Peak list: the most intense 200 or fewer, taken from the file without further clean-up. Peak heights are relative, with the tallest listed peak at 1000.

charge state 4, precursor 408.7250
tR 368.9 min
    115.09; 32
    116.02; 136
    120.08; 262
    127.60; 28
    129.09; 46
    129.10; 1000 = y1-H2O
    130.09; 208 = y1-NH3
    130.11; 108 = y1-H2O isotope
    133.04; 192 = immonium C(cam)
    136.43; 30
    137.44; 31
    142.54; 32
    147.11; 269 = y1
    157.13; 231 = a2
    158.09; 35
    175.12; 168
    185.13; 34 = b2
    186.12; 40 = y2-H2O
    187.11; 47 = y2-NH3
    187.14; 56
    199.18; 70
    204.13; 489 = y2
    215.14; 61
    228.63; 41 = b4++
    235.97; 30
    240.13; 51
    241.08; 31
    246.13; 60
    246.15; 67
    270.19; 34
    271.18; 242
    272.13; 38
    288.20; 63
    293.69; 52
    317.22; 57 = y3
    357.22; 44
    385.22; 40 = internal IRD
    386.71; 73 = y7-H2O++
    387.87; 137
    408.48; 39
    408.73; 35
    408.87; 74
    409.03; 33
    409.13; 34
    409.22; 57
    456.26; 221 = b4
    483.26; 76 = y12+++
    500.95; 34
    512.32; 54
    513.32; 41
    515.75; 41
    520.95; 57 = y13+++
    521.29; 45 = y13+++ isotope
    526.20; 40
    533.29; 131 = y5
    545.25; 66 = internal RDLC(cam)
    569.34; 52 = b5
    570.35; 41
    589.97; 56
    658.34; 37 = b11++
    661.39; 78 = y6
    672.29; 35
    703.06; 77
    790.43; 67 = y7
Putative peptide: AIRDLC(cam)LEKDTIGK
Certainty: 0.99
Modifications: carbamidomethylation on C6 | Chemical formula: C69H122N20O23S | Calculated mass: 1630.8712 Da | Matched intensity: 59% | Bonds covered: 10 of 13 | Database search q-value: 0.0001 | Source protein: U5 small nuclear ribonucleoprotein 200 kDa helicase (TRIADDRAFT_51100, B3SBW2)

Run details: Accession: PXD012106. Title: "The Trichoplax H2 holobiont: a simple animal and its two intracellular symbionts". Derived from Trichoplax sp. H2. The sample: material: whole animals. The enzyme used for digestion was trypsin. Recorded with HCD fragmentation (instrument: Q Exactive).